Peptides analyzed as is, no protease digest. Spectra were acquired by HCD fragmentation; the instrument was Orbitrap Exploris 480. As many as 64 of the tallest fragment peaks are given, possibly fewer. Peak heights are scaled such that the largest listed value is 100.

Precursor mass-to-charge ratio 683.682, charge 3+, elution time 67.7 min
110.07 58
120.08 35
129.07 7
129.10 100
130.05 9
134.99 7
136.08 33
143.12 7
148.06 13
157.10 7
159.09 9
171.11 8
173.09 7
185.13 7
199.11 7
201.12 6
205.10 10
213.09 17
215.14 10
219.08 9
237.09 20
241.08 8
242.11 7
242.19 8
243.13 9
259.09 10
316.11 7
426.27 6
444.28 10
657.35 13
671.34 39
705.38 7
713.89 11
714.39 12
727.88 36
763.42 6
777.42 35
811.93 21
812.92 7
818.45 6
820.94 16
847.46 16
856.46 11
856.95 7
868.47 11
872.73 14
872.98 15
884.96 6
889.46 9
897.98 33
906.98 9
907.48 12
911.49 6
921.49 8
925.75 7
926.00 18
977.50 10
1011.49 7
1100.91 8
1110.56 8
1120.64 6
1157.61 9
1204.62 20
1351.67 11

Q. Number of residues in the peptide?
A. Length: 19 residues.

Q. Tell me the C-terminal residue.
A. Residue: serine (S).

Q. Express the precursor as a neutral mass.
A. 2048.024 Da [(m/z − 1.00728) × 3].

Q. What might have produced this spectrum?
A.
#1 KLTTPTYGDLNHLVSATMS | 99%

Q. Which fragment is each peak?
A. 110.07 -> H immonium, 671.34 -> b12^2, 727.88 -> b13^2, 777.42 -> b14^2, 136.08 -> Y immonium, 897.98 -> b17-H2O^2, 811.93 -> b15-H2O^2, 237.09 -> y2, 1204.62 -> b11, 847.46 -> b16-H2O^2, 820.94 -> b15^2, 907.48 -> b17^2 M+1, 856.46 -> b16^2, 215.14 -> int(LT), 444.28 -> b4, 977.50 -> b9, 219.08 -> y2-H2O, 906.98 -> b17^2, 171.11 -> int(TP-CO), 242.19 -> b2, 199.11 -> int(TP), 173.09 -> int(AT), 426.27 -> b4-H2O

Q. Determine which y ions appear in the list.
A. y2.

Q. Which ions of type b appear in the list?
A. b2, b4, b9, b11, b12, b13, b14, b15, b16 and b17.

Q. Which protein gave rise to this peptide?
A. Tubulin beta-4A chain (TUBB4A, P04350, Homo sapiens), residues 216 to 234 (other genes whose proteins hold it: 5).

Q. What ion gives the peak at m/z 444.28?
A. Assignment for m/z 444.28: b4, i.e. the first 4 residues (KLTT), charge 1+.